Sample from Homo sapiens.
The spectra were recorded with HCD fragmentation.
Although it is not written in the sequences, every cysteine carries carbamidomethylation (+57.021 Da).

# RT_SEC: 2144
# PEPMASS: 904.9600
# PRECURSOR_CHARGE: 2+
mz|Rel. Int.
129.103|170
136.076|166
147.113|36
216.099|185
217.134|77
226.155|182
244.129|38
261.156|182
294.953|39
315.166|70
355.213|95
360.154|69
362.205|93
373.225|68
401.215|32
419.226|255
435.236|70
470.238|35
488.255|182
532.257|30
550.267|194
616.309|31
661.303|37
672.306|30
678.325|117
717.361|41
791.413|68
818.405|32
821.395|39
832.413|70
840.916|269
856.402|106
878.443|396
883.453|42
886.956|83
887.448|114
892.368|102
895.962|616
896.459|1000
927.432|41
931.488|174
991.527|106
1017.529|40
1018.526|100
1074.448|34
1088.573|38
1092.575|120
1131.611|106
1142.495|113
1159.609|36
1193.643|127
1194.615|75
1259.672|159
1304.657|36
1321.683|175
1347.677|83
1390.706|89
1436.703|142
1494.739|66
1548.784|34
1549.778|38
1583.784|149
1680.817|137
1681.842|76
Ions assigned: [(147.113, "y1"), (261.156, "y2"), (362.205, "y3"), (419.226, "y4"), (550.267, "y5"), (678.325, "y6"), (791.413, "y7"), (878.443, "y8"), (991.527, "y9"), (1092.575, "y10"), (1321.683, "y12"), (1436.703, "y13"), (1583.784, "y14"), (1680.817, "y15"), (840.916, "y15^2"), (226.155, "b2"), (373.225, "b3"), (488.255, "b4"), (616.309, "b5"), (717.361, "b6"), (818.405, "b7"), (931.488, "b8"), (1018.526, "b9"), (1131.611, "b10"), (1259.672, "b11"), (1390.706, "b12"), (1548.784, "b14"), (129.103, "y1-H2O"), (244.129, "y2-NH3"), (401.215, "y4-H2O"), (532.257, "y5-H2O"), (661.303, "y6-NH3"), (1304.657, "y12-NH3"), (832.413, "y15-NH3^2"), (355.213, "b3-H2O"), (470.238, "b4-H2O"), (895.962, "prec-H2O^2"), (896.459, "prec-NH3^2"), (216.099, "int. TN"), (360.154, "int. PFD"), (1549.778, "b14 iso1")]
ID: KPFDQTTISLQMGTNK (90%)
Precursor error: -4.6 ppm
Share of listed intensity explained: 78%
Bond coverage: 15 of 15
Protein: Calponin-3 (CNN3, Q15417)
Protein positions: 197-212
Organism: Homo sapiens
Neutral mass: 1807.905 Da